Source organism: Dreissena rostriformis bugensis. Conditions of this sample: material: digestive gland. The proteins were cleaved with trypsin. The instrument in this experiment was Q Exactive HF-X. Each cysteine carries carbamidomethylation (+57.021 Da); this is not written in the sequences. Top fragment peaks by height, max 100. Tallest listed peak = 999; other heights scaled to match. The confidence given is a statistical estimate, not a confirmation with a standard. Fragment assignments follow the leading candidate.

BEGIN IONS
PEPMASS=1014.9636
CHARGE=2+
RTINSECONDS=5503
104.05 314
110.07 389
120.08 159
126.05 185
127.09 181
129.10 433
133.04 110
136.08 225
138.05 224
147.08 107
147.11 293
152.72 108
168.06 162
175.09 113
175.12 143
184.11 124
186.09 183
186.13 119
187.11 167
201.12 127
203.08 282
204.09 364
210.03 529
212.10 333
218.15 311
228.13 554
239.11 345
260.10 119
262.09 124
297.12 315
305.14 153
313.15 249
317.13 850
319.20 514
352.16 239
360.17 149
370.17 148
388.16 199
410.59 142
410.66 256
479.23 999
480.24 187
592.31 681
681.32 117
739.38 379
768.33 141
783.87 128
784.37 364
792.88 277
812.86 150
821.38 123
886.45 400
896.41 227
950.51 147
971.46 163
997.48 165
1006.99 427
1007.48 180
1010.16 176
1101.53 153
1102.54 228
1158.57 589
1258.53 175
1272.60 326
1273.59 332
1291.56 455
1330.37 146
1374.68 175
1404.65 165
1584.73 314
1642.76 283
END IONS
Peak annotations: 147.11 = y1, 218.15 = y2, 319.20 = y3, 479.23 = y4, 592.31 = y5, 739.38 = y6, 886.45 = y7, 1101.53 = y9, 1158.57 = y10, 1272.60 = y11, 1584.73 = y14, 792.88 = y14^2, 821.38 = y15^2, 203.08 = b2, 317.13 = b3, 388.16 = b4, 129.10 = y1-18, 201.12 = y2-17, 997.48 = y8-17, 783.87 = y14-18^2, 784.37 = y14-17^2, 812.86 = y15-17^2, 175.09 = a2, 360.17 = a4, 184.11 = int(PN-28), 186.09 = int(AN), 212.10 = int(PN), 262.09 = int(CT), 313.15 = int(PNT), 370.17 = int(GPNT), 104.05 = imm. M, 120.08 = imm. F, 133.04 = imm. C(cam)
Call: MANAGPNTNGSQFFLCTAK
Estimated probability: 50%
Alternatives: MANAGPNTNGSQFFICTAK (prob. 50%)
Neutral mass: 2027.913 Da